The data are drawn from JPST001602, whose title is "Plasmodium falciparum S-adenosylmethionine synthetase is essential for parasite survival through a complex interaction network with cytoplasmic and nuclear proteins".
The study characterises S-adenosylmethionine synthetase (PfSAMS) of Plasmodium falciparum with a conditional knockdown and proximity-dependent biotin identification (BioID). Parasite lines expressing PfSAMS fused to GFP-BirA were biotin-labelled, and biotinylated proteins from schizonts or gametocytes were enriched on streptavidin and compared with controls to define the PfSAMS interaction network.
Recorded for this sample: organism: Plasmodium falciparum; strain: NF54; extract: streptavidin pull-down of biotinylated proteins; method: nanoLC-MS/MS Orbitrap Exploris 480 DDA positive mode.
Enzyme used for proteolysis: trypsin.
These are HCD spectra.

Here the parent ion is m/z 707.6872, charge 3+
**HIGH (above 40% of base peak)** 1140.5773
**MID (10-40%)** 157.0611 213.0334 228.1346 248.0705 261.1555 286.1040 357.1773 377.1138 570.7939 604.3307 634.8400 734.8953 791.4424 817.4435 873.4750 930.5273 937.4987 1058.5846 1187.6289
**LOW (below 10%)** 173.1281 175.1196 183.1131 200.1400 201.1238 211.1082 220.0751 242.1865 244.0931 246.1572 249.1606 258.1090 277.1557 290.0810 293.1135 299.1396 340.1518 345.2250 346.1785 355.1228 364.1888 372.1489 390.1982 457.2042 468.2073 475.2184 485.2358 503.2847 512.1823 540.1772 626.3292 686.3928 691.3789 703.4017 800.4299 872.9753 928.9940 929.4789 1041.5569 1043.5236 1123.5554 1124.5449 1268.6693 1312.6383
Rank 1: SC[+57.0215]EYISLKPNENNNIVAR
Estimated probability: 99%
Theoretical neutral mass: 2120.0321 Da; Share of listed intensity explained: 59%; Backbone bonds with an ion: 14 of 17; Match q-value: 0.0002; Order not shown by the fragments: S1-C2, N13-I15
Ions assigned: IS-CO internal (173.1281), y(1) (175.1196), IS-H2O internal (183.1131), IS internal (201.1238), a(2) (220.0751), LK internal (242.1865), NE internal (244.0931), y(2) (246.1572), b(2) (248.0705), YI-CO internal (249.1606), YI internal (277.1557), C[+57.0215]E internal (290.0810), EY internal (293.1135), y(3) (345.2250), YIS-H2O internal (346.1785), YIS internal (364.1888), b(3) (377.1138), a(4) (512.1823), b(4) (540.1772), y(10)^2 (570.7939), y(11)-NH3^2 (626.3292), y(11)^2 (634.8400), y(6) (686.3928), y(12)^2 (691.3789), y(13)^2 (734.8953), y(14)^2 (791.4424), y(7) (800.4299), y(15)^2 (872.9753), y(15)^2+i (873.4750), y(16)-NH3^2 (928.9940), y(8) (929.4789), y(16)^2 (937.4987), y(9) (1043.5236), y(10)-NH3 (1123.5554), y(10) (1140.5773), y(11) (1268.6693)
Probably co-isolated: LNEQINVTLENK, charge 2, m/z 707.88; its peaks: b(2) (228.1346), y(2) (261.1555), b(3) (357.1773), y(3) (390.1982), b(4) (485.2358), y(4) (503.2847), y(5) (604.3307), y(6) (703.4017), y(7) (817.4435), y(8) (930.5273), y(9) (1058.5846), y(10) (1187.6289)